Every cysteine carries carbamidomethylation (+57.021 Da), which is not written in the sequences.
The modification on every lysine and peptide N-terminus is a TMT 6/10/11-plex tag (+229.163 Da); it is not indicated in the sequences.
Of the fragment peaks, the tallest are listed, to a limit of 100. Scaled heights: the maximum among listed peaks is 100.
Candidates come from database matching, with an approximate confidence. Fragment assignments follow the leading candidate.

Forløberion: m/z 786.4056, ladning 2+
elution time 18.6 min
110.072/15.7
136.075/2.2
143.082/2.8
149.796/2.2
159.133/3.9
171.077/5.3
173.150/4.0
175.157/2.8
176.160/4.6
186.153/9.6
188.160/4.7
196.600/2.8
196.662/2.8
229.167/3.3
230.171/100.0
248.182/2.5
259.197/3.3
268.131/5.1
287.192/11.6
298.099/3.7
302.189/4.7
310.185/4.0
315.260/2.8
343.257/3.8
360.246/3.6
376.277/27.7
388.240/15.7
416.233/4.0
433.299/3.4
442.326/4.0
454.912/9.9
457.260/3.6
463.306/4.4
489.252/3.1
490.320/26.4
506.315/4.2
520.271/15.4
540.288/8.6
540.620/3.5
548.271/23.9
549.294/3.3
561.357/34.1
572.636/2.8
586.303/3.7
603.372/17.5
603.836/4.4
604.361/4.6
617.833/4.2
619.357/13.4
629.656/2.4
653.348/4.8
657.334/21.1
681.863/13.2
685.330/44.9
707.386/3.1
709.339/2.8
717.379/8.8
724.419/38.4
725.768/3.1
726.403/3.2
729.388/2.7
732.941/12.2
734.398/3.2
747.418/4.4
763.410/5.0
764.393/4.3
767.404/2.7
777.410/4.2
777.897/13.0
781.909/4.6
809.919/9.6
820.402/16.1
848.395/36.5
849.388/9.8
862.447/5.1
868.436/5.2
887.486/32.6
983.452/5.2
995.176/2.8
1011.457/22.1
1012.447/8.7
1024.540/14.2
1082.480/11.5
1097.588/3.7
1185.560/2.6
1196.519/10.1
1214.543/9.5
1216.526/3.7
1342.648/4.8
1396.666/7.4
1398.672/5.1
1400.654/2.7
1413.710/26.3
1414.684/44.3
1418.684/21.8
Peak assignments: [(376.28, "y1"), (490.32, "y2"), (561.36, "y3"), (724.42, "y4"), (887.49, "y5"), (1024.54, "y6"), (287.19, "b1"), (388.24, "b2"), (548.27, "b3"), (685.33, "b4"), (848.40, "b5"), (1011.46, "b6"), (259.20, "a1"), (360.25, "a2"), (520.27, "a3"), (657.33, "a4"), (820.40, "a5"), (777.90, "parent-NH3++"), (298.10, "internal-CH"), (110.07, "imm(H)"), (136.08, "imm(Y)"), (230.17, "cleaved tag")]
Best match: GTCHYYANK
How sure: 99%
Modifications: only the fixed ones | Chemical formula: C64[13C]8H108N16[15N]2O19S | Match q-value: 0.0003 | Precursor neutral mass: 1570.797 Da | Stretches of unproven order: none

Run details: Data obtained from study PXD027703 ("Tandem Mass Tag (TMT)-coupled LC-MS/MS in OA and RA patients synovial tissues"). The biological material was derived from Homo sapiens. Experimental condition: run type: fraction series; material: synovial tissue; mixed groups: rheumatoid arthritis pools and osteoarthritis pools; extract: high pH reversed-phase peptide fraction. The digest was prepared with trypsin. Mass spectrometer Q Exactive, fragmentation HCD.